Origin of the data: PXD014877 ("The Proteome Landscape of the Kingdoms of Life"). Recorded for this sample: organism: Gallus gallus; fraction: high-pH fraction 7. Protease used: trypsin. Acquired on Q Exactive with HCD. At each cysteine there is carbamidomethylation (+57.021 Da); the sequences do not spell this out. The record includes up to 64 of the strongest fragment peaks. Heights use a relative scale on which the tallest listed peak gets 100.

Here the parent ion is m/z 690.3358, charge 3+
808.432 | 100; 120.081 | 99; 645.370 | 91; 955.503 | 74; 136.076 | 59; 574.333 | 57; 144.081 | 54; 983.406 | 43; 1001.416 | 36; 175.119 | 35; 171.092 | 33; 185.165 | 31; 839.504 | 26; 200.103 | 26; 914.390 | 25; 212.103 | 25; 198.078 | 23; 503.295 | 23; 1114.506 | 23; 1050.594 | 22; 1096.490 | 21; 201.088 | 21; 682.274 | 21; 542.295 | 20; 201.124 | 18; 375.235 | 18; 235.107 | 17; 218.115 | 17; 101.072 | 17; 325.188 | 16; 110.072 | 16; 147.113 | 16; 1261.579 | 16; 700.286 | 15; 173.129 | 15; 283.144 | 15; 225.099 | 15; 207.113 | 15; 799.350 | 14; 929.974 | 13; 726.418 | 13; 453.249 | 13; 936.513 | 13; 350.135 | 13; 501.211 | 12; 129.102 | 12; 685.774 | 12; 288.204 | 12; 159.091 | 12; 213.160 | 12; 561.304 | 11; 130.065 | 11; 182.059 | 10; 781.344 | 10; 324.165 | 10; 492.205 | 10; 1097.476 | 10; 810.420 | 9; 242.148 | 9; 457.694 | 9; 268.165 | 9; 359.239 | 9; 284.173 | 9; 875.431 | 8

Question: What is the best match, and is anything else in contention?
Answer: SHVDSSSVDSLFYAAQSIR [99%]

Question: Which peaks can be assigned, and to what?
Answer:
mz,ion
808.432,y7+
120.081,immonium F
645.370,y6+
955.503,y8+
136.076,immonium Y
574.333,y5+
983.406,b10-H2O+
1001.416,b10+
175.119,y1+
200.103,int(AQ)
914.390,b9+
503.295,y4+
1114.506,b11+
1096.490,b11-H2O+
682.274,b7-H2O+
201.124,int(SL)
375.235,y3+
235.107,int(YA)
101.072,immonium Q
110.072,immonium H
1261.579,b12+
700.286,b7+
173.129,int(SL-CO)
225.099,b2+
207.113,int(YA-CO)
799.350,b8+
501.211,b10++
288.204,y2+
781.344,b8-H2O+
324.165,b3+
492.205,b10-H2O++
457.694,b9++

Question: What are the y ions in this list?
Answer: y1, y2, y3, y4, y5, y6, y7 and y8.